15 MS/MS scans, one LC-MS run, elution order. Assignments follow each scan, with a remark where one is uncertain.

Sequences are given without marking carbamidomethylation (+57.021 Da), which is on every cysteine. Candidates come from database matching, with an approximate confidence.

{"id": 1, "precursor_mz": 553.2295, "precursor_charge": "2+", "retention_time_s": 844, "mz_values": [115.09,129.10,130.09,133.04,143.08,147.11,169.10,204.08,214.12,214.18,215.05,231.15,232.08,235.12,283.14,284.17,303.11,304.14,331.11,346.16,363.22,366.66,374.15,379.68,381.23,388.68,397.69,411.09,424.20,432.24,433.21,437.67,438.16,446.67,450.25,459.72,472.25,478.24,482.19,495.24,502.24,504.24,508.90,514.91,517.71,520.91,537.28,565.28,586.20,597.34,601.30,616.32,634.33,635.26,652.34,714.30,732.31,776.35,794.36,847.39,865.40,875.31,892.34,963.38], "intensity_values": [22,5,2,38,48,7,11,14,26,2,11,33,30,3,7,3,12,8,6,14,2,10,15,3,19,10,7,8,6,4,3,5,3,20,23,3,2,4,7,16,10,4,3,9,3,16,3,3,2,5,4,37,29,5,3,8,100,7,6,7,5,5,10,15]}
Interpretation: AAACPSS(+79.97)PHK
How sure: secure
Precursor error: +1.9 ppm | Backbone bonds with an ion: 8 of 9
Identified fragments: {"a2+": 115.09, "y1-H2O+": 129.10, "y1-NH3+": 130.09, "immonium C(cam)": 133.04, "b2+": 143.08, "y1+": 147.11, "internal AC-CO": 204.08, "b3+": 214.12, "internal AC": 232.08, "internal PH": 235.12, "y2+": 284.17, "internal AAC": 303.11, "a4+": 346.16, "y3-H2O+": 363.22, "y6++": 366.66, "b4+": 374.15, "y3+": 381.23, "y7-H3PO4++": 397.69, "y8-H3PO4++": 433.21, "y7-H2O++": 437.67, "y7-NH3++": 438.16, "y7++": 446.67, "y4-H3PO4+": 450.25, "y8++": 482.19, "prec-H3PO4++": 504.24, "y9++": 517.71, "y5-H3PO4+": 537.28, "internal PSS(+79.97)PH": 586.20, "y6-H3PO4+": 634.33, "y5+": 635.26, "y6-H2O+": 714.30, "y6+": 732.31, "y7-H3PO4+": 794.36, "y8-H3PO4+": 865.40, "y7-NH3+": 875.31, "y7+": 892.34, "y8+": 963.38}

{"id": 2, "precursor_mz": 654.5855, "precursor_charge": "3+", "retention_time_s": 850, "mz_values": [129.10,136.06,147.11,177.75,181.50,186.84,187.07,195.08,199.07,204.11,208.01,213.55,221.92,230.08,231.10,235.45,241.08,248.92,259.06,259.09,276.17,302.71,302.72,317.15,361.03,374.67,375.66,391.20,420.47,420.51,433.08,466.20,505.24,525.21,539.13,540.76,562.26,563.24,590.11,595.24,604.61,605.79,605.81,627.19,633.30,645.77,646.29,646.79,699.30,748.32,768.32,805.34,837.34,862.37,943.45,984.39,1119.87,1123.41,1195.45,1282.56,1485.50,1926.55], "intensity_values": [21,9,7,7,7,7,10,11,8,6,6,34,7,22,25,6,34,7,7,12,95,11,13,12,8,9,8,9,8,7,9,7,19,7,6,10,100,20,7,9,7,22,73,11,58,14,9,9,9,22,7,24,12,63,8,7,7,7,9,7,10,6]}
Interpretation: EEENKSS(+79.97)SEGGDAGNDTR
How sure: uncertain
Not ruled out: EEENKS(+79.97)SSEGGDAGNDTR, outside chance; EEENKSSS(+79.97)EGGDAGNDTR, outside chance
Identified fragments for the first candidate: {"internal EG": 187.07, "internal ND": 230.08, "a2+": 231.10, "b2-H2O+": 241.08, "b2+": 259.09, "y2+": 276.17, "y6++": 317.15, "y7++": 374.67, "y3+": 391.20, "y4+": 505.24, "y5+": 562.26, "y6+": 633.30, "b6-H2O+": 699.30, "y7+": 748.32, "y8+": 805.34, "y9+": 862.37}

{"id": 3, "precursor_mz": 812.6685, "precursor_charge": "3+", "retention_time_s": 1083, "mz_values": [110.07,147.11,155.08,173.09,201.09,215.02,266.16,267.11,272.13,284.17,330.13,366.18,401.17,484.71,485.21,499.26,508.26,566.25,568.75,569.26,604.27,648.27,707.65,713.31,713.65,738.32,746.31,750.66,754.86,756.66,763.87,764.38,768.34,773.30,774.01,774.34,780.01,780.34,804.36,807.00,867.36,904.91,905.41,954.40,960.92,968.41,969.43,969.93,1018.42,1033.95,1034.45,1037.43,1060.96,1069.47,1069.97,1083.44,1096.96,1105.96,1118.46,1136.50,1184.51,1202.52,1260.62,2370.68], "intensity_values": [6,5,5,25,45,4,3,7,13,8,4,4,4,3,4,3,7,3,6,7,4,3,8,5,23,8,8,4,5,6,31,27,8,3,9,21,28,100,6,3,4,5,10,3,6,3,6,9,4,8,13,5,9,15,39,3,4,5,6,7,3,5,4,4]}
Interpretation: AEAEENEKETAVS(+79.97)TEDDSHHK
How sure: secure
Precursor error: +3.1 ppm | Backbone bonds with an ion: 12 of 20
Identified fragments: {"immonium H": 110.07, "y1+": 147.11, "a2+": 173.09, "b2+": 201.09, "y2-H2O+": 266.16, "b3+": 272.13, "y2+": 284.17, "internal EAE": 330.13, "b4+": 401.17, "y8++": 484.71, "y8++ 13C": 485.21, "y4+": 508.26, "b10++": 566.25, "y10-H3PO4++": 568.75, "y10-H3PO4++ 13C": 569.26, "y11-H3PO4++": 604.27, "y6+": 738.32, "b7+": 773.30, "prec-H3PO4+++": 780.01, "prec-NH3+++": 807.00, "y7+": 867.36, "y16-H3PO4++": 904.91, "y8+": 968.41, "y17-H3PO4++": 969.43, "y17-H3PO4++ 13C": 969.93, "y17++": 1018.42, "y18-H3PO4++": 1033.95, "y18-H3PO4++ 13C": 1034.45, "y9-H3PO4+": 1037.43, "y19-H3PO4++": 1069.47, "y19++": 1118.46, "y10-H3PO4+": 1136.50, "b11-H2O+": 1184.51, "b11+": 1202.52}

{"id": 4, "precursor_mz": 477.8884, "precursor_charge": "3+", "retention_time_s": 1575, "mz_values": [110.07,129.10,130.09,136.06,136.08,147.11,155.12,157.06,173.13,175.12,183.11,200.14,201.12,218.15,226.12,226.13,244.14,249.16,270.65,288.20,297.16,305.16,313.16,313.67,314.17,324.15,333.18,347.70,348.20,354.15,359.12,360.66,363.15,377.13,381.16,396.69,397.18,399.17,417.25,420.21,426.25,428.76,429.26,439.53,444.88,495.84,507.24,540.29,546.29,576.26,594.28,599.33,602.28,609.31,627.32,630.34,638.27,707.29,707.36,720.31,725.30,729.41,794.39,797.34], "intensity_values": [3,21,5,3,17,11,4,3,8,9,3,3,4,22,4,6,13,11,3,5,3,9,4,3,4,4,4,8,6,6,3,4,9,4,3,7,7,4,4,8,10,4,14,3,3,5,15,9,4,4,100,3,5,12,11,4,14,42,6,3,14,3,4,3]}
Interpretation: RSS(+79.97)LNSISSSDAK
How sure: favoured
Not ruled out: RS(+79.97)SLNSISSSDAK, outside chance
Identified fragments for the first candidate: {"y1-H2O+": 129.10, "y1-NH3+": 130.09, "y1+": 147.11, "y2-H2O+": 200.14, "y2-NH3+": 201.12, "y2+": 218.15, "b2-H2O+": 226.13, "b2+": 244.14, "b5-H3PO4++": 270.65, "b3-H3PO4+": 313.16, "b6-H3PO4++": 314.17, "y3+": 333.18, "b6-H2O++": 354.15, "b6++": 363.15, "internal SSSD": 377.13, "y4+": 420.21, "b4-H3PO4+": 426.25, "y5+": 507.24, "b5-H3PO4+": 540.29, "y6-H2O+": 576.26, "y6+": 594.28, "b6-H3PO4+": 627.32, "b5+": 638.27, "b6-H2O+": 707.29, "y7+": 707.36, "b6+": 725.30, "y8+": 794.39}

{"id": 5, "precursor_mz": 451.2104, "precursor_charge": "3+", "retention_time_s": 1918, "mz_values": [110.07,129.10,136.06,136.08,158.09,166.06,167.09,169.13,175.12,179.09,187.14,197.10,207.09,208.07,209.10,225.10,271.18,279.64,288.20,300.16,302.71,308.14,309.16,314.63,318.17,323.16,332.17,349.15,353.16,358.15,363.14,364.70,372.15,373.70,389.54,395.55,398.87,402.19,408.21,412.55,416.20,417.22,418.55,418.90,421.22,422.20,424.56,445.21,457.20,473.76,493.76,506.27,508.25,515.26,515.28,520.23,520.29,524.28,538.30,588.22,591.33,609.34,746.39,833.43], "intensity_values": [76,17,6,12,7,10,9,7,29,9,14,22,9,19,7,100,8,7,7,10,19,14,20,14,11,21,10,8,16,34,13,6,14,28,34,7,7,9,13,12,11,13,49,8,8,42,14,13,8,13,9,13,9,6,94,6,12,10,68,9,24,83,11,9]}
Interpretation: SHT(+79.97)LSHASYLR
How sure: probable
Precursor error: +0.9 ppm | Backbone bonds with an ion: 9 of 10
Identified fragments: {"immonium H": 110.07, "immonium Y": 136.08, "y1-NH3+": 158.09, "y1+": 175.12, "a2+": 197.10, "b2-H2O+": 207.09, "internal HA": 209.10, "b2+": 225.10, "y2-NH3+": 271.18, "y2+": 288.20, "b3-H3PO4+": 308.14, "b6-H3PO4++": 323.16, "b6-H2O++": 363.14, "y6-H2O++": 364.70, "b6++": 372.15, "y6++": 373.70, "b8-H3PO4++": 402.19, "y7-H2O++": 408.21, "y7++": 417.22, "prec-H3PO4+++": 418.55, "b4-H3PO4+": 421.22, "y10+++": 422.20, "prec-H2O+++": 445.21, "y8++": 473.76, "b5-H3PO4+": 508.25, "y9-H3PO4++": 515.28, "y4-H2O+": 520.29, "y4+": 538.30, "b5-H2O+": 588.22, "y5-H2O+": 591.33, "y5+": 609.34, "y6+": 746.39, "y7+": 833.43}

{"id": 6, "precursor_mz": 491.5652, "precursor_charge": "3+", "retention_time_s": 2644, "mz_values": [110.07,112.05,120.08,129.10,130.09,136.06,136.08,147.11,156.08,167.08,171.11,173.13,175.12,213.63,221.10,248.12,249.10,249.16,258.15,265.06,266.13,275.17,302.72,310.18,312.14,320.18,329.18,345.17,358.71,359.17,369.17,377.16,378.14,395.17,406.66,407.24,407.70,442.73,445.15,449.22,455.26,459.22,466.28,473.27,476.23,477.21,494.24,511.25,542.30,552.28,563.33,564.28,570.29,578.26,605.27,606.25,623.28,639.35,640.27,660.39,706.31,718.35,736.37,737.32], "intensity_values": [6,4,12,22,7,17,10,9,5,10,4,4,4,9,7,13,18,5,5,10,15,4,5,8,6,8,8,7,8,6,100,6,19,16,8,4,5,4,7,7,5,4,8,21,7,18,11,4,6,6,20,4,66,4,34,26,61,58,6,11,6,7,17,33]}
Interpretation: QHEVEIPS(+79.97)PTQK
How sure: secure
Precursor error: +2.0 ppm | Backbone bonds with an ion: 9 of 11
Identified fragments: {"immonium H": 110.07, "y1-H2O+": 129.10, "y1-NH3+": 130.09, "y1+": 147.11, "b2-H2O+": 248.12, "b2-NH3+": 249.10, "y2-NH3+": 258.15, "internal PS(+79.97)": 265.06, "b2+": 266.13, "y2+": 275.17, "b5++": 312.14, "y6-H3PO4++": 320.18, "y6++": 369.17, "b3-H2O+": 377.16, "b3-NH3+": 378.14, "b3+": 395.17, "y4-H2O+": 455.26, "y4+": 473.27, "b4-H2O+": 476.23, "b4-NH3+": 477.21, "b4+": 494.24, "y5-H3PO4+": 542.30, "b5-H2O+": 605.27, "b5-NH3+": 606.25, "b5+": 623.28, "y6-H3PO4+": 639.35, "y5+": 640.27, "b6-H2O+": 718.35, "b6+": 736.37, "y6+": 737.32}

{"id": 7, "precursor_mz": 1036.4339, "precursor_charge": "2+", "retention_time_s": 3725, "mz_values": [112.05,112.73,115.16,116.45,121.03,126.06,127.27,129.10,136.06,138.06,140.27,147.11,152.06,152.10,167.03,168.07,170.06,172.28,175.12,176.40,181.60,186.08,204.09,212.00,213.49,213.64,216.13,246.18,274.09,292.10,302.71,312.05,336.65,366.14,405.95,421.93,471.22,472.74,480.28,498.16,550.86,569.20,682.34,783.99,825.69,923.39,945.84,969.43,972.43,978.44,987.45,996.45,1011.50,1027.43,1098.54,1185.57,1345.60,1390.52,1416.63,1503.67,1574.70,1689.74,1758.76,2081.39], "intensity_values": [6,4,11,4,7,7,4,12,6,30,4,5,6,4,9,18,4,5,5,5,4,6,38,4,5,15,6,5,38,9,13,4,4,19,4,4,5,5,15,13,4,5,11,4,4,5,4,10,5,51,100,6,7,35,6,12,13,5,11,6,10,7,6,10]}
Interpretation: KSS(+79.97)DASACSSSEISDSFVK
How sure: probable
Not ruled out: KS(+79.97)SDASACSSSEISDSFVK, outside chance
Precursor error: +3.8 ppm | Backbone bonds with an ion: 13 of 18
Identified fragments for the first candidate: {"y1-H2O+": 129.10, "y1+": 147.11, "b2+": 216.13, "y2+": 246.18, "b5-H3PO4+": 471.22, "y4+": 480.28, "b4+": 498.16, "b5+": 569.20, "y6+": 682.34, "y18-H3PO4++": 923.39, "prec-H3PO4++": 987.45, "y9+": 1011.50, "prec-H2O++": 1027.43, "y10+": 1098.54, "y11+": 1185.57, "y12+": 1345.60, "b13+": 1390.52, "y13+": 1416.63, "y14+": 1503.67, "y15+": 1574.70, "y16+": 1689.74, "y17-H3PO4+": 1758.76}

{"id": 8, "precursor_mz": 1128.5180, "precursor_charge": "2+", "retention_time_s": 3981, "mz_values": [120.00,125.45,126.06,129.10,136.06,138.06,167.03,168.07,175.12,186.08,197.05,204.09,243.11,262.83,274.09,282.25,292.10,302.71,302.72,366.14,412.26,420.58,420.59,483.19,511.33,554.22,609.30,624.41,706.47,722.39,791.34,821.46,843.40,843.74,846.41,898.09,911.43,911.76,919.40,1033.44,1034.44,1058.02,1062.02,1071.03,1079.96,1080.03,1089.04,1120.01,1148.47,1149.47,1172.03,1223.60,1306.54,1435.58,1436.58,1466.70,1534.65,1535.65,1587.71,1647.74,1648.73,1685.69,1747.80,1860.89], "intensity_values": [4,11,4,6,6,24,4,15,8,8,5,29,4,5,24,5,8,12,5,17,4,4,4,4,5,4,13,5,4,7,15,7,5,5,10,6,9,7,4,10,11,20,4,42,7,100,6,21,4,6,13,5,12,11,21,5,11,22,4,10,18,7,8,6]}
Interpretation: KTS(+79.97)LVIVESADNQPETCER
How sure: uncertain
Not ruled out: KT(+79.97)SLVIVESADNQPETCER, uncertain
Identified fragments for the first candidate: {"y1+": 175.12, "b4-H3PO4+": 412.26, "b5-H3PO4+": 511.33, "b5+": 609.30, "b6-H3PO4+": 624.41, "b6+": 722.39, "y6+": 791.34, "b7+": 821.46, "b15++": 846.41, "y7+": 919.40, "y8+": 1033.44, "y8+ 13C": 1034.44, "prec-NH3++": 1120.01, "y9+": 1148.47, "y9+ 13C": 1149.47, "b11+": 1223.60, "y11+": 1306.54, "y12+": 1435.58, "y13+": 1534.65, "y14+": 1647.74, "y14+ 13C": 1648.73}

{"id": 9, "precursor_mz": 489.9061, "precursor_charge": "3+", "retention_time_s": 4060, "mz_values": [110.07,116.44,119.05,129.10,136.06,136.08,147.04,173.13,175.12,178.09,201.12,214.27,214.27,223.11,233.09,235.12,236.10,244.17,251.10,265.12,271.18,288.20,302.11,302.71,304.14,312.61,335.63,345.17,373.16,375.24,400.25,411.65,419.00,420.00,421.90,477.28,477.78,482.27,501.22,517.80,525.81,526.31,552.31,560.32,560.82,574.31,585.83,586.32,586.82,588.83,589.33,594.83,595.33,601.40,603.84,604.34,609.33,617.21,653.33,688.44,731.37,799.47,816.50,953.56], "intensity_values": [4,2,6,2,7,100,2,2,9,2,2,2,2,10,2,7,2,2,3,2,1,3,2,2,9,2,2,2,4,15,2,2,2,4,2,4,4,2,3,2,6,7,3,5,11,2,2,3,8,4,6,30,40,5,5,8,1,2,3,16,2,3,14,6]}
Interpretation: YSS(+79.97)PHQSLLSIR
How sure: secure
Precursor error: +3.1 ppm | Backbone bonds with an ion: 9 of 11
Identified fragments: {"immonium H": 110.07, "immonium Y": 136.08, "internal SL-CO": 173.13, "y1+": 175.12, "internal SL": 201.12, "a2+": 223.11, "b2-H2O+": 233.09, "internal PH": 235.12, "b2+": 251.10, "y2-NH3+": 271.18, "y2+": 288.20, "y3+": 375.24, "y8++": 477.28, "y8++ 13C": 477.78, "y9++": 525.81, "y9++ 13C": 526.31, "y10-H3PO4++": 560.32, "y5+": 601.40, "y11-H3PO4++": 603.84, "y6+": 688.44, "y7-NH3+": 799.47, "y7+": 816.50, "y8+": 953.56}

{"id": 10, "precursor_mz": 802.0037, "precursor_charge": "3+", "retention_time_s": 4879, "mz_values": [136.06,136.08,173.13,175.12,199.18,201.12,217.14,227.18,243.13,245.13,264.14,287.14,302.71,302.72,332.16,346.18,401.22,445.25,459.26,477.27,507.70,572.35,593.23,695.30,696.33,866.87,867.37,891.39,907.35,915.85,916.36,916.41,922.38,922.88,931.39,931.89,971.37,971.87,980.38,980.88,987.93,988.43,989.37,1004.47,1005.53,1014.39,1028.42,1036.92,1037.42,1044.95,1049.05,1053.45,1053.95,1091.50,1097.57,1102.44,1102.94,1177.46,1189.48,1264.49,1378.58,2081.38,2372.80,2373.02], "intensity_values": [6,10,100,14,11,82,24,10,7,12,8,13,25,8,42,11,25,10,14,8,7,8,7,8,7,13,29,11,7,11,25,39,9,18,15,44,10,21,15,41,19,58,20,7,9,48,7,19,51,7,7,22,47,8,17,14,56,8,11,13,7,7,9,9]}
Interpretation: SLMLENTECHSIYEES(+79.97)PER
How sure: secure
Precursor error: +5.5 ppm | Backbone bonds with an ion: 9 of 18
Identified fragments: {"immonium Y": 136.08, "a2+": 173.13, "y1+": 175.12, "b2+": 201.12, "internal LM-CO": 217.14, "internal LE": 243.13, "internal LM": 245.13, "b3+": 332.16, "y3+": 401.22, "b4+": 445.25, "y14-H3PO4++": 866.87, "y7-H3PO4+": 891.39, "y14-NH3++": 907.35, "y14++": 915.85, "y14++ 13C": 916.36, "y15-H3PO4++": 931.39, "y15-H2O++": 971.37, "y15-NH3++": 971.87, "y15++": 980.38, "y16-H3PO4++": 987.93, "y7+": 989.37, "y8-H3PO4+": 1004.47, "y16-NH3++": 1028.42, "y16++": 1036.92, "y17-H3PO4++": 1053.45, "y17-H3PO4++ 13C": 1053.95, "y9-H3PO4+": 1091.50, "y8+": 1102.44, "y9+": 1189.48}

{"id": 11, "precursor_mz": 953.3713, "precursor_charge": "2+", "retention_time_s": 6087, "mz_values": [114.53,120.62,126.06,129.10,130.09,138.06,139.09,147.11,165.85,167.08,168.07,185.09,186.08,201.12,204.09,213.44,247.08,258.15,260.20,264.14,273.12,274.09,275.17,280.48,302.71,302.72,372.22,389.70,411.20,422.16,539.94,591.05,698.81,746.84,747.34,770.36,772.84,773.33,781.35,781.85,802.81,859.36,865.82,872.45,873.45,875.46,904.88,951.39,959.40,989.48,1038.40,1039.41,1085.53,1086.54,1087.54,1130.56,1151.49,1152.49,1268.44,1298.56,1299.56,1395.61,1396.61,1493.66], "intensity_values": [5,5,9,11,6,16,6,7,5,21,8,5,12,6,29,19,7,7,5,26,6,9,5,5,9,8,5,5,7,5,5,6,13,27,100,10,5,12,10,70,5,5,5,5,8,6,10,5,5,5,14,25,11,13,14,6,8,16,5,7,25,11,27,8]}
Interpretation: DMS(+79.97)PPFICEETDEQK
How sure: secure
Precursor error: +3.7 ppm | Backbone bonds with an ion: 8 of 14
Identified fragments: {"y1-H2O+": 129.10, "y1-NH3+": 130.09, "y1+": 147.11, "b2+": 247.08, "y2-NH3+": 258.15, "y2+": 275.17, "y12++": 746.84, "b7-H3PO4+": 770.36, "y13-H3PO4++": 781.35, "y8+": 1038.40, "y9+": 1151.49, "b10-H2O+": 1268.44, "y10+": 1298.56, "y11+": 1395.61}

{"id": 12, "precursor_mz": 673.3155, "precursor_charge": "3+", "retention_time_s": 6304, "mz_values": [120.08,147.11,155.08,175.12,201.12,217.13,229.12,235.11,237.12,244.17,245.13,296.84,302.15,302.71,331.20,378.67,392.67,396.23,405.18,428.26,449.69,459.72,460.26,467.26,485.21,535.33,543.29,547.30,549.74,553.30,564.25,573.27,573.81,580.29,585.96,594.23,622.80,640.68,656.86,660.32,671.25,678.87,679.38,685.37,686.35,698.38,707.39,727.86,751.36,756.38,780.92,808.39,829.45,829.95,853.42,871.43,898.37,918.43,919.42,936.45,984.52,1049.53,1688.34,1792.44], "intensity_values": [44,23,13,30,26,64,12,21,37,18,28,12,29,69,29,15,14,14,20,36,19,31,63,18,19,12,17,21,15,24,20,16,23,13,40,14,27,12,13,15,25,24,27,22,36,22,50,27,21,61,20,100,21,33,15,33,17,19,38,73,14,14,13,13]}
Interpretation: T(+79.97)YSAPAINAIQGGSFESPK
How sure: favoured
Not ruled out: TYS(+79.97)APAINAIQGGSFESPK, outside chance
Identified fragments for the first candidate: {"immonium F": 120.08, "y1+": 147.11, "y2+": 244.17, "y3+": 331.20, "internal PAIN": 396.23, "b4-H3PO4+": 405.18, "y9-H2O++": 459.72, "internal PAINA": 467.26, "b6-H3PO4+": 573.27, "b6+": 671.25, "b7-H3PO4+": 686.35, "y7+": 751.36, "y8+": 808.39, "b9-H3PO4+": 871.43, "b8+": 898.37, "y9-H2O+": 918.43, "y9-NH3+": 919.42, "y9+": 936.45, "b10-H3PO4+": 984.52, "y10+": 1049.53}

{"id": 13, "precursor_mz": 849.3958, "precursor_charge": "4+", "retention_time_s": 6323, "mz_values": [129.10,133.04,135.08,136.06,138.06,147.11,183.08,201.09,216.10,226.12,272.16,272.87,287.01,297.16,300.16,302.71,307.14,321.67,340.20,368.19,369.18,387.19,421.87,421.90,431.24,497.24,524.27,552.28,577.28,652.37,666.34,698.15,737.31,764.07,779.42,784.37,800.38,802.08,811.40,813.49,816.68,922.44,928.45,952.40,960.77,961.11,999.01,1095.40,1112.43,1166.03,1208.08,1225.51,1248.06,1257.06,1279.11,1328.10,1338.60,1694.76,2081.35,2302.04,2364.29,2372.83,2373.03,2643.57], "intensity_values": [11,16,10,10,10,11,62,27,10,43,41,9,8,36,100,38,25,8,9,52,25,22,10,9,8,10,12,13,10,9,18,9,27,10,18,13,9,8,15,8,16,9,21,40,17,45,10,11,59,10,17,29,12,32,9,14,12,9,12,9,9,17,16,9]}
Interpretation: (+42.01)-SAVSQPQAAPS(+79.97)PLEKSPSTAILCNTCGNVCK
How sure: uncertain
Not ruled out: (+42.01)-SAVSQPQAAPSPLEKS(+79.97)PSTAILCNTCGNVCK, uncertain
Identified fragments for the first candidate: {"y1-H2O+": 129.10, "immonium C(cam)": 133.04, "y1+": 147.11, "b2-H2O+": 183.08, "b2+": 201.09, "internal SQ": 216.10, "internal QP": 226.12, "a3+": 272.16, "internal PQA": 297.16, "b3+": 300.16, "y2+": 307.14, "internal PQAA": 368.19, "b4-H2O+": 369.18, "b4+": 387.19, "b5-H2O+": 497.24, "y5+": 577.28, "internal PLEKSP": 652.37, "y6+": 737.31, "b8+": 811.40, "y8+": 952.40, "y26+++": 960.77, "y26+++ 13C": 961.11, "y9-NH3+": 1095.40, "y9+": 1112.43, "y22-H3PO4++": 1208.08, "y10+": 1225.51, "y22-H2O++": 1248.06, "y22++": 1257.06, "b24++": 1279.11, "y24++": 1328.10, "y11+": 1338.60, "y15+": 1694.76}

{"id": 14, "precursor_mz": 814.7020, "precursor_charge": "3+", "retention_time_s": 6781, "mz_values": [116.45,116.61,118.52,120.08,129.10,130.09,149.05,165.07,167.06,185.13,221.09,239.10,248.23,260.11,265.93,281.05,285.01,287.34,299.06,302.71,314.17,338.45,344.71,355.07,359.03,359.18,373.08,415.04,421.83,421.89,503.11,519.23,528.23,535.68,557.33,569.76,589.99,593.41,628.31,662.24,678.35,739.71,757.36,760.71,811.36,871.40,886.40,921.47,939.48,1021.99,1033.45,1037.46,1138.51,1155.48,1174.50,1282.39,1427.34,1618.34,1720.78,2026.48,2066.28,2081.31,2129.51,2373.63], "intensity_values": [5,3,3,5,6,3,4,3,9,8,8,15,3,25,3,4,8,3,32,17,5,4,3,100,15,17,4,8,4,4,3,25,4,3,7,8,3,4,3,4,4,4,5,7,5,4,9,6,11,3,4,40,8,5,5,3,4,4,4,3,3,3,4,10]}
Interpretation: MQVPTAEEMSSLTPESS(+79.97)PELAK
How sure: favoured
Not ruled out: MQVPTAEEMSSLTPES(+79.97)SPELAK, outside chance
Identified fragments for the first candidate: {"y1-H2O+": 129.10, "y1-NH3+": 130.09, "b2+": 260.11, "internal ELA": 314.17, "b3+": 359.18, "y9++": 519.23, "internal PTAEE": 528.23, "y5+": 557.33, "y10++": 569.76, "b6+": 628.31, "b7+": 757.36, "y7+": 811.36, "b8+": 886.40, "y9-H3PO4+": 939.48, "y19-H2O++": 1033.45, "y9+": 1037.46, "y10+": 1138.51}

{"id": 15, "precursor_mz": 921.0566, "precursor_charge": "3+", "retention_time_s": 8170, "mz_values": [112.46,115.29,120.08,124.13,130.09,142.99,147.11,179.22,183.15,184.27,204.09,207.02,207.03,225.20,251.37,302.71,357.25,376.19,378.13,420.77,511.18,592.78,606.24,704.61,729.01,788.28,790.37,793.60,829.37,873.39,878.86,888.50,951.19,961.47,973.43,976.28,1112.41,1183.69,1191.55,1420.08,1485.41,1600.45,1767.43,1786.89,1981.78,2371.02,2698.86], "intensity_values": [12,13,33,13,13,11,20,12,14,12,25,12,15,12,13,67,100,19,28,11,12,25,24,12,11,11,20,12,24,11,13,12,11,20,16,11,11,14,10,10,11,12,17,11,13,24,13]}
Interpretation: DDFLDLAESPNAS(+79.97)DTECSDEIPLK
How sure: favoured
Not ruled out: DDFLDLAES(+79.97)PNASDTECSDEIPLK, outside chance
Identified fragments for the first candidate: {"immonium F": 120.08, "y1-NH3+": 130.09, "y1+": 147.11, "y3+": 357.25, "internal DFL": 376.19, "b3+": 378.13, "b5+": 606.24, "b7+": 790.37, "y15-H3PO4++": 829.37, "y8+": 961.47, "y10+": 1191.55}

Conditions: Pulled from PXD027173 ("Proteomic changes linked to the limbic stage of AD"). The material is from Homo sapiens. Cryostat sections lysed in SDS/DTT, alkylated, ethanol precipitated; lysines chemically acetylated with NAS-d3 for global/acetylome, or Fe(III)-IMAC phosphopeptide enrichment; tryptic digestion; nanoLC C18 on Q Exactive HF-X, top20 or top15 DDA. Digested with trypsin. Note that fragmentation was by HCD.